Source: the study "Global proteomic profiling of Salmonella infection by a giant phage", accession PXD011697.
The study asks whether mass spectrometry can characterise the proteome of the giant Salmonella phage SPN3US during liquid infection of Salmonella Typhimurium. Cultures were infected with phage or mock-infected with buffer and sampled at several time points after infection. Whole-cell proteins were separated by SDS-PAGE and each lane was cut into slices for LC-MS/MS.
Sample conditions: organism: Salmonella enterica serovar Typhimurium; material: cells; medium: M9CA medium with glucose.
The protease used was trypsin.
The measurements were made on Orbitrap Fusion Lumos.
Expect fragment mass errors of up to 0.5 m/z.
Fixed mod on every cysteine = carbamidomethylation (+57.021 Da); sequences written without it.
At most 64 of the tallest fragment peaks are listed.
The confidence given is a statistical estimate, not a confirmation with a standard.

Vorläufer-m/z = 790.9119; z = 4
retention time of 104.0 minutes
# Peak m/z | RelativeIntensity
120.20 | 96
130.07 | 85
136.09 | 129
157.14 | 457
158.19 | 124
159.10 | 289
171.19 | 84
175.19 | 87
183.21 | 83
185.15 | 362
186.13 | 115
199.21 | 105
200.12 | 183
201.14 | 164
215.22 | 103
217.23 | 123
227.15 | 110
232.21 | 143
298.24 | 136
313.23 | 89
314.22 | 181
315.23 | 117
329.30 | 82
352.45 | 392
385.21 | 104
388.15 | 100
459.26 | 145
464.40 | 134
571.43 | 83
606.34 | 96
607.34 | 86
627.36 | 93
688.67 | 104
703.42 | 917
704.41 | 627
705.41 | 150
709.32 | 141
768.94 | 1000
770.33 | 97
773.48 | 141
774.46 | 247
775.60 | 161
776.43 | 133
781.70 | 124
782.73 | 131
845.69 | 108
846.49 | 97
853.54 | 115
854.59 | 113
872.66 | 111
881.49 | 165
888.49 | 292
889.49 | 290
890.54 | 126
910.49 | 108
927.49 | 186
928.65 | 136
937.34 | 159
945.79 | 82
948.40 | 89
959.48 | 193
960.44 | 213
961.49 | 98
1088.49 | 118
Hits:
1) ALLTNVHGLNLDNWQAELAQANAPFNLGR - 99%
Modified residues: none
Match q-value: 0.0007
Residues whose order the peaks leave open: A1-L2, T4-N13, A16-E17, L18-Q20, N26-L27
Annotated peaks: 175.19 y1, 232.21 y2, 459.26 y4, 606.34 y5, 703.42 y6, 352.45 y6^2, 774.46 y7, 888.49 y8, 959.48 y9, 185.15 b2, 298.24 b3, 688.67 b13^2, 781.70 b14^2, 845.69 b15^2, 945.79 b17^2, 157.14 a2 or y1-H2O, 120.20 imm(F), 159.10 imm(W), 775.60 y7+i